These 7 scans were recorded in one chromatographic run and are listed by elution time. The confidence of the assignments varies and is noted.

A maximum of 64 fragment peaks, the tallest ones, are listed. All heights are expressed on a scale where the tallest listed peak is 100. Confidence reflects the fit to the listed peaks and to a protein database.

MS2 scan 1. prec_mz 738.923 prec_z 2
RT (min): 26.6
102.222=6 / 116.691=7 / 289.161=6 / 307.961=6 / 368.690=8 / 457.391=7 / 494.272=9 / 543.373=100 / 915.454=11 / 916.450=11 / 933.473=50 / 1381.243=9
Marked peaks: no ion series assigned
Interpretation: NTRNGSVYIVKPK picked at isotope +1 [toss-up]

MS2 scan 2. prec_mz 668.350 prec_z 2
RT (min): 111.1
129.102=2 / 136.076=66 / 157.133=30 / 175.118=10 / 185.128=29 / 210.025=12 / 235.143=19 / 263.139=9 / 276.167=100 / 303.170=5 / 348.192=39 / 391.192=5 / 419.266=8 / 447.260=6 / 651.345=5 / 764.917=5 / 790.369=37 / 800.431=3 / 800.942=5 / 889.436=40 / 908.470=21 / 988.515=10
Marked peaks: y1 +R = 175.118, y2 +T = 276.167, y3 +N(+0.98) = 391.192, y7 = 790.369, y8 +V = 889.436, b2 +LA = 185.128, b3 +Y = 348.192, b4 +V = 447.260, a2 = 157.133, a4 = 419.266, internal-YV-CO = 235.143, internal-YV = 263.139, Imm-Y = 136.076
Interpretation: LAYVVGDNIN(+0.98)TR [near certain]
Modifications: deamidation on N10
Formula: C58H94N16O20
Bond coverage: 7 of 11

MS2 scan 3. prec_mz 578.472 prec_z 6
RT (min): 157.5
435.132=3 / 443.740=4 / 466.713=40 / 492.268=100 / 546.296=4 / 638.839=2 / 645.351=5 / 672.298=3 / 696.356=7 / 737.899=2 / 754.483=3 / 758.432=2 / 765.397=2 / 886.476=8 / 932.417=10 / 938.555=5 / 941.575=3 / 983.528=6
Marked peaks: no ion series assigned
Interpretation: SLIAHASTGAGVVSEGWSKHLKAIEATLM(+15.99)DIEK [long shot]

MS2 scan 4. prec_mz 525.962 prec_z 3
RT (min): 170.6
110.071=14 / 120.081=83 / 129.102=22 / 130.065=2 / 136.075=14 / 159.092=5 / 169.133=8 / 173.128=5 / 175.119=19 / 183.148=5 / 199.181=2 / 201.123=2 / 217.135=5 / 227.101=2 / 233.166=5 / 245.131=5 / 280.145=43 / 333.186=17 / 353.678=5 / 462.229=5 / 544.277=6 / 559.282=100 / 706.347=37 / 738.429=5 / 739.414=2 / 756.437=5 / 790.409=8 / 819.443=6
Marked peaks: y1 +R = 175.119, y3 +GT = 333.186, y4 +E = 462.229, y5 +P = 559.282, y5++ = 280.145, y6 +F = 706.347, y6++ = 353.678, y7 +I = 819.443, b6 = 756.437, b2-H2O++ = 120.081, b6-H2O = 738.429, b6-NH3 = 739.414, internal-PE = 227.101, Imm-W = 159.092
Interpretation: QKTWVLIFPEGTR picked at isotope +1 [near certain]
Modifications: none
Formula: C74H115N19O19
Bond coverage: 6 of 12

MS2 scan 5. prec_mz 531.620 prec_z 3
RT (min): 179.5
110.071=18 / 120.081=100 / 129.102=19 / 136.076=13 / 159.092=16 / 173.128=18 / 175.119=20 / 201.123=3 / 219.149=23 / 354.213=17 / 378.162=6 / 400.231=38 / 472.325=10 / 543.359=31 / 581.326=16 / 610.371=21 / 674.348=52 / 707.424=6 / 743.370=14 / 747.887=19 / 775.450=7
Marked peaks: y1 +R = 175.119, y4 +PAG = 400.231, y6 +PL = 610.371, y7 +P = 707.424, y7++ = 354.213, Imm-H = 110.071, Imm-F = 120.081, Imm-W = 159.092
Interpretation: WFSVHDLPPLPAGR picked at isotope +1 [very likely]
Modifications: none
Formula: C76H110N20O18
Bond coverage: 4 of 13

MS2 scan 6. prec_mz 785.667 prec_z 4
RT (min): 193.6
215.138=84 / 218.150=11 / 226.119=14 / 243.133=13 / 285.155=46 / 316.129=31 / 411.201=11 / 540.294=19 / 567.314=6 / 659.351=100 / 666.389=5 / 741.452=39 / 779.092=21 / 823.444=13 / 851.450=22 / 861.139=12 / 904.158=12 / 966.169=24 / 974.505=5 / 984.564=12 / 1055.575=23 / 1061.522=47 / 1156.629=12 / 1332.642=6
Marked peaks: y2 +AK = 218.150, y7 = 741.452, y9 +GW = 984.564, y10 +A = 1055.575, y11 +T = 1156.629, b2 +EI = 243.133, b3-H2O = 411.201, a2 = 215.138
Interpretation: EIWEIDPAKHEQGLVVHTAGWPLDVVAK picked at isotope +2 [toss-up]

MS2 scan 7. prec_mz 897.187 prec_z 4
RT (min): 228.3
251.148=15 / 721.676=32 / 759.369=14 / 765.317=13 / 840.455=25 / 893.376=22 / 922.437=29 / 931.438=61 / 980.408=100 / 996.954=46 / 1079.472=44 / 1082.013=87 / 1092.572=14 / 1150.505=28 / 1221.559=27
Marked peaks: y6 = 765.317, y7 +Q = 893.376, y8 +S = 980.408, y9 +V = 1079.472, y10 +A = 1150.505, y11 +A = 1221.559, b14++ = 759.369, b17++ +WSA = 931.438, y20-H2O++ = 1082.013, b17-H2O++ = 922.437
Interpretation: AAFEHAQAHQQLANWSAM(+15.99)LGLAAAVSQDDTMQR picked at isotope +2 [very likely]
Modifications: oxidation on M18
Formula: C152H235N47O50S2
Bond coverage: 8 of 32

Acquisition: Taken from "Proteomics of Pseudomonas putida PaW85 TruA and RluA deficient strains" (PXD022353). Species: Pseudomonas putida KT2440. Recorded for this sample: strain: PaW85 (KT2440 isogenic); material: whole cells; genotype: rluA deletion; medium: M9 glucose + casamino acids; time: mid-log phase. Proteolytic enzyme: trypsin. Mass spectrometer: LTQ Orbitrap XL.